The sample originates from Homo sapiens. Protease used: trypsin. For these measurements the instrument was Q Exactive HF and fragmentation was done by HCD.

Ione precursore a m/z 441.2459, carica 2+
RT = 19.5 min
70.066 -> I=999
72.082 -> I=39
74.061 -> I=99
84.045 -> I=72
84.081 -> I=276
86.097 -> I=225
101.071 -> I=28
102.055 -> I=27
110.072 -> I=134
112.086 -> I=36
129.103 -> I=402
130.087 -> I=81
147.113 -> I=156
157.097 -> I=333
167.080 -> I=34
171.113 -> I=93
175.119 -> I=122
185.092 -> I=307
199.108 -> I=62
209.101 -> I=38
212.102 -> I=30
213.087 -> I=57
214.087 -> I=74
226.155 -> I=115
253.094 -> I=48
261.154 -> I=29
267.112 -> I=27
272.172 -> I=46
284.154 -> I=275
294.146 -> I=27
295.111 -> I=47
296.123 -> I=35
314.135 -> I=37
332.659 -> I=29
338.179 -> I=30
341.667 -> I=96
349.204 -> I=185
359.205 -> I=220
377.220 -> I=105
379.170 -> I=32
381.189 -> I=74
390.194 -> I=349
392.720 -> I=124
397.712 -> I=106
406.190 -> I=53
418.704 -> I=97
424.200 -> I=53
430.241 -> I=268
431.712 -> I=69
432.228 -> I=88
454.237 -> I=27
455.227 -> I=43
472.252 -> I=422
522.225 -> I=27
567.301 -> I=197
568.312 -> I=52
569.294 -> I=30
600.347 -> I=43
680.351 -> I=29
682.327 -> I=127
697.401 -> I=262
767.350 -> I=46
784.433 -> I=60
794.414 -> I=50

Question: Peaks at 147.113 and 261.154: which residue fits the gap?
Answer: It works out to 114.041, which fits asparagine (N) (residue mass 114.043).

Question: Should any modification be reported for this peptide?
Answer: None.

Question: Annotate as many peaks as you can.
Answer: 147.113 -> y1 +K, 261.154 -> y2 +N, 472.252 -> y4 +PN, 600.347 -> y5 +K, 697.401 -> y6 +P, 349.204 -> y6++, 784.433 -> y7 +S, 392.720 -> y7++, 185.092 -> b2 +PS, 129.103 -> y1-H2O, 130.087 -> y1-NH3, 455.227 -> y4-NH3, 167.080 -> b2-H2O, 157.097 -> a2, 70.066 -> imm(P), 84.081 -> imm(K-NH3)

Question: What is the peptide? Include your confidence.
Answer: PSPKPNNK (confidence 99%)

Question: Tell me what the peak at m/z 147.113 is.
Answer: The ion observed at m/z 147.113 is y1. It represents the last residue (K), charge 1+.

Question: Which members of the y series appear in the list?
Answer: y1, y2, y4, y5, y6 and y7.

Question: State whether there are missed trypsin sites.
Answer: No site was missed.

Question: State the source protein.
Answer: Cleavage and polyadenylation specificity factor subunit 7 (CPSF7, Q8N684), residues 59 to 66.